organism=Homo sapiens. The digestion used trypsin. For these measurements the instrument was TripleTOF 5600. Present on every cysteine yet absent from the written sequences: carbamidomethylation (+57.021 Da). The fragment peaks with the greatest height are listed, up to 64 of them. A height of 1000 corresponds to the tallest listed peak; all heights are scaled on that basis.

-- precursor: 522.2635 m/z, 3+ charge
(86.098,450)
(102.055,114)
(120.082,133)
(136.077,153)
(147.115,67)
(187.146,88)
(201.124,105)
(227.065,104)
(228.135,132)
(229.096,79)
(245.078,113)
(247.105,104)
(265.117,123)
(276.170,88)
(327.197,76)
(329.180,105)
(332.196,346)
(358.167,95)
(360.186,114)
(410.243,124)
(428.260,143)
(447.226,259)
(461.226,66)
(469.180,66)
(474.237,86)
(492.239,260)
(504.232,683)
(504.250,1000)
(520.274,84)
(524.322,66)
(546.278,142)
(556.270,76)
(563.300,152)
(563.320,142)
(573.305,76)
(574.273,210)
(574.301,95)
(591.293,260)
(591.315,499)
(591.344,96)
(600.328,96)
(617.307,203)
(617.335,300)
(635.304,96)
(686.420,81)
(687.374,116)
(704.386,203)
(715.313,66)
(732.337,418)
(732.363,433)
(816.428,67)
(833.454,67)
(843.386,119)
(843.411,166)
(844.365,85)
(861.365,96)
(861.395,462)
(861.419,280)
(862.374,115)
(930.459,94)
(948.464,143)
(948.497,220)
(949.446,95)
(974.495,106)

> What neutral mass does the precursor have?
1563.769 Da; that is (m/z − 1.00728) times 3.

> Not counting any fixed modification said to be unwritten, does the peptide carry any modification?
Nope.

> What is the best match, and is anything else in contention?
YTLNVLEDLGDGQK (almost certain, 99%)

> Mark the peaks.
ion	m/z
y1+	147.115
y3+	332.196
y4+	447.226
y5+	504.250
y6+	617.335
y7+	732.363
y8+	861.395
y9+	974.495
b2+	265.117
b4+	492.239
b5+	591.315
b6+	704.386
b7+	833.454
b8+	948.464
y7-NH3+	715.313
y7-NH3++	358.167
y8-H2O+	843.386
y8-NH3+	844.365
b2-H2O+	247.105
b3-H2O+	360.186
b4-H2O+	474.237
b5-H2O+	573.305
b5-NH3+	574.301
b6-NH3+	687.374
b7-NH3+	816.428
b8-H2O+	930.459
int LN	228.135
int ED	245.078
imm. L/I	86.098
imm. E	102.055
imm. Y	136.077

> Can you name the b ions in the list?
b2, b4, b5, b6, b7 and b8.

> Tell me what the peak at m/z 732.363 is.
Assignment for m/z 732.363: y7+, i.e. the last 7 residues (DLGDGQK), charge 1+.

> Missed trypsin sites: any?
No site was missed.